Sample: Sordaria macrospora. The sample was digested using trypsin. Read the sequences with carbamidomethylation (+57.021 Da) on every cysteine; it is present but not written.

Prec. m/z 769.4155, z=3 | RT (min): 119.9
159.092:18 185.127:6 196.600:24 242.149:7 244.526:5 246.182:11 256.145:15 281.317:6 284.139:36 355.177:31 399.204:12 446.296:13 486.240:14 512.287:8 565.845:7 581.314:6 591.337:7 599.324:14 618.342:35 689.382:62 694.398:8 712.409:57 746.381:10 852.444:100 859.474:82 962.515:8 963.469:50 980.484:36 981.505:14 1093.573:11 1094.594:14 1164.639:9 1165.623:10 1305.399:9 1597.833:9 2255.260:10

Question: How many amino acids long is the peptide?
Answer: The peptide has 21 residues.

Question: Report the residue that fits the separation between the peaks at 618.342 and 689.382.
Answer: The gap equals 71.040 and corresponds to alanine (A), which has a residue mass of 71.037.

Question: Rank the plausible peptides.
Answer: SPAMVLLFPWAIQYAGDSLVK (secure, 99%)

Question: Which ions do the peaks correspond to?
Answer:
m/z 159.09: imm(W)
m/z 185.13: int(AI)
m/z 242.15: int(IQ)
m/z 246.18: y(2)
m/z 256.15: int(PW-28)
m/z 284.14: int(PW)
m/z 355.18: int(PWA)
m/z 399.20: int(PAMV)
m/z 446.30: y(4)
m/z 486.24: b(5)
m/z 512.29: int(PAMVL)
m/z 581.31: b(6)-18
m/z 599.32: b(6)
m/z 618.34: y(6)
m/z 689.38: y(7)
m/z 694.40: b(7)-18
m/z 712.41: b(7)
m/z 852.44: y(8)
m/z 859.47: b(8)
m/z 963.47: y(9)-17
m/z 1093.57: y(10)
m/z 1164.64: y(11)

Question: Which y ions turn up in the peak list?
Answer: y2, y4, y6, y7, y8, y10 and y11.

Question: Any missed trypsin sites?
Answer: No missed sites.

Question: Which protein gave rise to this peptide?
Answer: Fructose-bisphosphate aldolase (SMACR_07347, A0A8S8ZM75), residues 48 to 68.